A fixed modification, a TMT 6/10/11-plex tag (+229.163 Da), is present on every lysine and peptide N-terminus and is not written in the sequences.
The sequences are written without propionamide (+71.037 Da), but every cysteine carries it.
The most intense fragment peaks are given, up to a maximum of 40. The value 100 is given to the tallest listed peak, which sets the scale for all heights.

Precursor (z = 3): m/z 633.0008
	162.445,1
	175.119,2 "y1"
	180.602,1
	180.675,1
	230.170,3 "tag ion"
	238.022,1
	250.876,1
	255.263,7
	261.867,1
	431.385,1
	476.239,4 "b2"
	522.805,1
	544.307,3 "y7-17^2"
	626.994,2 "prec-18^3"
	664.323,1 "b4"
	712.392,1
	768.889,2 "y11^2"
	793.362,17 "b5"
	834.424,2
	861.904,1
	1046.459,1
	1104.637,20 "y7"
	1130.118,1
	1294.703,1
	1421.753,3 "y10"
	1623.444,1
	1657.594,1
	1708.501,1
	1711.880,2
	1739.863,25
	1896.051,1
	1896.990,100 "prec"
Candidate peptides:
#1 MDSTEPPYSQKR (0.90)
Monoisotopic mass: 1895.9817 Da
Error: -0.6 ppm
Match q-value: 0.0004
Taxon: Mus musculus
Neutral mass: 1895.981 Da
Order taken from the database: S3-T4, P6-K11

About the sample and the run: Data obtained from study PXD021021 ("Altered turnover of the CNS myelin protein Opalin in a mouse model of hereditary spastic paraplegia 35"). The sample under study is from Mus musculus. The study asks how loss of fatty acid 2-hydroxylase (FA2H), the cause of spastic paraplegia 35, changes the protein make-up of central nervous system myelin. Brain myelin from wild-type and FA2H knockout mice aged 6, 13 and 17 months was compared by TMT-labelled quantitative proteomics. Sample details: material: brain myelin; mixed conditions: wild type and FA2H knockout at 6, 13 and 17 months. Protease for the digest: trypsin. Spectra were acquired on LTQ Orbitrap Velos. Peaks come from MaxQuant's processed lists, in which most multiply charged fragments are given as 1+.